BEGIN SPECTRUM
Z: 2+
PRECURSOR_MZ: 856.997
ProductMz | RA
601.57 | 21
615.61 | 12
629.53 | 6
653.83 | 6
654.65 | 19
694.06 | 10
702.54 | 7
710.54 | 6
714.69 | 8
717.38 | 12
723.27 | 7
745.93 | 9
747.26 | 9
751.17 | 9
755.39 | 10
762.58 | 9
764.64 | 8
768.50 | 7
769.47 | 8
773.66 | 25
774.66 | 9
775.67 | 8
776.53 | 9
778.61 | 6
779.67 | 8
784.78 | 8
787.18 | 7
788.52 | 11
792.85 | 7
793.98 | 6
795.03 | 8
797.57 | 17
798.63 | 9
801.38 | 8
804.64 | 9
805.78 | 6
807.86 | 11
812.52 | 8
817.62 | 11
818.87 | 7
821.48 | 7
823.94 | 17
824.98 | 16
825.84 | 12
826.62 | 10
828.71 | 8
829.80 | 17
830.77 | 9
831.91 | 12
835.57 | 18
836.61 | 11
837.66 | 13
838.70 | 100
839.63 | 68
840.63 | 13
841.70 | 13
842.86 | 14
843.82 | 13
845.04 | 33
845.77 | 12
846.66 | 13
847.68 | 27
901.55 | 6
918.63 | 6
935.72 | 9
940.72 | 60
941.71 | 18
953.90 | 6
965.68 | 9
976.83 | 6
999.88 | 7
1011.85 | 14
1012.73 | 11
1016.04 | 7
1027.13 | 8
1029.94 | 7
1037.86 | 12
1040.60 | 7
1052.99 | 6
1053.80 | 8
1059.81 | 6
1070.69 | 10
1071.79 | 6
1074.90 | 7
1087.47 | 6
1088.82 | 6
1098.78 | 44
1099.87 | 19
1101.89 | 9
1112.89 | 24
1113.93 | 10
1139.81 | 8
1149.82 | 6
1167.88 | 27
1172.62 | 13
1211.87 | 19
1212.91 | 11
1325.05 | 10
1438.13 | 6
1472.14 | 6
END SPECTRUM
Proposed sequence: KLFLLSAPEIPDIEK [very high]
PTMs: none
Theoretical neutral mass: 1711.9760 Da
Cleavages seen: 8 of 14
Measured neutral mass: 1711.979 Da
Ion assignments: y5 601.57; b5 615.61; b6 702.54; y6 714.69; b7 773.66; b7 M+1 774.66; y8 940.72; y8 M+1 941.71; b9 999.88; y9 1011.85; y9 M+1 1012.73; y10 1098.78; y10 M+1 1099.87; b10 1112.89; b10 M+1 1113.93; y11 1211.87; y11 M+1 1212.91; y12 or b12 1325.05; b13 1438.13; y13 1472.14

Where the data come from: Species: Selaginella moellendorffii. Experimental condition: run type: fraction series; material: green tissue; extract: native protein extract, size exclusion chromatography; fraction: SEC fraction 05. Peptides were produced with trypsin as the protease. Recorded on Orbitrap Fusion Lumos. Fragment tolerance: 0.5 m/z.